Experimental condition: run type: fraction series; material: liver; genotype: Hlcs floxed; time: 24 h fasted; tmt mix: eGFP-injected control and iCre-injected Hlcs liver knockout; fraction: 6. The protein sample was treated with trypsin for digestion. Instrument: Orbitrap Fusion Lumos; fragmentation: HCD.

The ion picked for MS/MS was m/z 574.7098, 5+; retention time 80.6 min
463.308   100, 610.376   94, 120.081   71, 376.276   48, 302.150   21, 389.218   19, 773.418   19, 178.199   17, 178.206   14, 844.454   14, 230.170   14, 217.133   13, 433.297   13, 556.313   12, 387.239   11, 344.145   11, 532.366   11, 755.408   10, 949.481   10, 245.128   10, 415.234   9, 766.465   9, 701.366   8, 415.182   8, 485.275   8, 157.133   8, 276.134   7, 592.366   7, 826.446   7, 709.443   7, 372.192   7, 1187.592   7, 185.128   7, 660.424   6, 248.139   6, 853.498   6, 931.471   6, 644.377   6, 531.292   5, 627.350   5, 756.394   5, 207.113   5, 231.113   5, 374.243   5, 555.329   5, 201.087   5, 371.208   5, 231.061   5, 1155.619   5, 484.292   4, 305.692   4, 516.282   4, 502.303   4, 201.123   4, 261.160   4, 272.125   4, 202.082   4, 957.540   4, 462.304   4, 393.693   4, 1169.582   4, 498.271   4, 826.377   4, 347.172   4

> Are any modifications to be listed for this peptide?
Yes - a TMT 6/10/11-plex tag on K25.

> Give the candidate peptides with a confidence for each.
1) QFLLAAEAIDDIPFGITSNSGVFSK(+229.16) - high

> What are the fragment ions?
120.08 immonium F
157.13 internal LA-CO
185.13 internal LA
201.09 internal AE
202.08 internal SN
217.13 internal PF-CO
230.17 tag ion
231.06 internal DD
245.13 internal PF
248.14 a2
261.16 internal FL
272.13 internal AAE
276.13 b2
302.15 internal PFG
305.69 y3++
344.15 internal IDD
371.21 b3-H2O
372.19 b3-NH3
374.24 internal FLL
376.28 y1
389.22 b3
415.18 internal AIDD
415.23 internal IPFG
463.31 y2
484.29 b4-H2O
485.28 b4-NH3
502.30 b4
516.28 internal PFGIT
555.33 b5-H2O
556.31 b5-NH3
592.37 y3-H2O
610.38 y3
627.35 b6-NH3
644.38 b6
709.44 y4
755.41 b7-H2O
756.39 b7-NH3
766.47 y5
773.42 b7
826.45 b8-H2O
844.45 b8
853.50 y6
957.54 b9
1155.62 y9
1169.58 b11-H2O
1187.59 b11

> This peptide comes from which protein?
Protein disulfide-isomerase (P4hb, P09103), residues 173 to 197.

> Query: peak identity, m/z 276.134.
The ion b2 accounts for m/z 276.134: the first 2 residues (QF), charge 1+.

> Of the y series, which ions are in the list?
y1, y2, y3, y4, y5, y6 and y9.